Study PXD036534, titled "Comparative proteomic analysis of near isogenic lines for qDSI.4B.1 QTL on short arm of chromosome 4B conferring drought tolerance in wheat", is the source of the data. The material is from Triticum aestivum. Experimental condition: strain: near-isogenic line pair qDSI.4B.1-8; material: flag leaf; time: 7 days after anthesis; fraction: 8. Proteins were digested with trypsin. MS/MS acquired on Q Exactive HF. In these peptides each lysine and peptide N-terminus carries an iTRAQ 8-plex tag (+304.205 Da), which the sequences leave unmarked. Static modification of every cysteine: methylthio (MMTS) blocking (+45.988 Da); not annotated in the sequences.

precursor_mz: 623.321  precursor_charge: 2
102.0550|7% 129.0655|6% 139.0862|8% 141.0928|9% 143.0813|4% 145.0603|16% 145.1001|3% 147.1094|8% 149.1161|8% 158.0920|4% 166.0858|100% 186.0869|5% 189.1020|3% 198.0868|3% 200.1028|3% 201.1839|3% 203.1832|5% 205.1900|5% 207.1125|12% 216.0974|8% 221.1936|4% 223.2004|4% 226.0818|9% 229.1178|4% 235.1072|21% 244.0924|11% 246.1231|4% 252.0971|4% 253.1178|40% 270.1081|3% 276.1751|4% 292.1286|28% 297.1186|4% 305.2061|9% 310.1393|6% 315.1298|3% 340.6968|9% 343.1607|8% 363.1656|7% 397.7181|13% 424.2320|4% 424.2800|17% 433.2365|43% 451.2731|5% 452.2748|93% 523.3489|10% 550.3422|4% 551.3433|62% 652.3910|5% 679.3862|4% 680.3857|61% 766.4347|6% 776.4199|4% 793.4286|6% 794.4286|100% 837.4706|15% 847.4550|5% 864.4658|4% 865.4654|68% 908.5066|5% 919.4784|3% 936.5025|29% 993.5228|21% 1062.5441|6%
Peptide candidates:
- FVENAAGSF	99%
Modifications: only the fixed ones
Molecular formula: C50[13C]7H84N13[15N]O17
Monoisotopic mass: 1244.6344 Da
Matched intensity: 81%
Bonds covered: 8 of 8
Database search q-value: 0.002
Precursor neutral mass: 1244.627 Da
Interpreted peaks: 102.0550 -> immonium E | 129.0655 -> int. AG | 143.0813 -> int. AA | 145.0603 -> int. GS | 158.0920 -> int. NA-CO | 166.0858 -> y1 | 186.0869 -> int. NA | 198.0868 -> int. AGS-H2O | 200.1028 -> int. AAG | 216.0974 -> int. AGS | 226.0818 -> int. EN-H2O | 229.1178 -> int. VE | 235.1072 -> y2-H2O | 244.0924 -> int. EN | 253.1178 -> y2 | 292.1286 -> y3-H2O | 297.1186 -> int. ENA-H2O | 310.1393 -> y3 | 315.1298 -> int. ENA | 343.1607 -> int. VEN | 363.1656 -> y4-H2O | 424.2800 -> a1 | 452.2748 -> b1 | 523.3489 -> a2 | 551.3433 -> b2 | 652.3910 -> a3 | 680.3857 -> b3 | 766.4347 -> a4 | 776.4199 -> b4-H2O | 794.4286 -> b4 | 837.4706 -> a5 | 847.4550 -> b5-H2O | 865.4654 -> b5 | 908.5066 -> a6 | 919.4784 -> b6-NH3 | 936.5025 -> b6 | 993.5228 -> b7 | 1062.5441 -> b8-H2O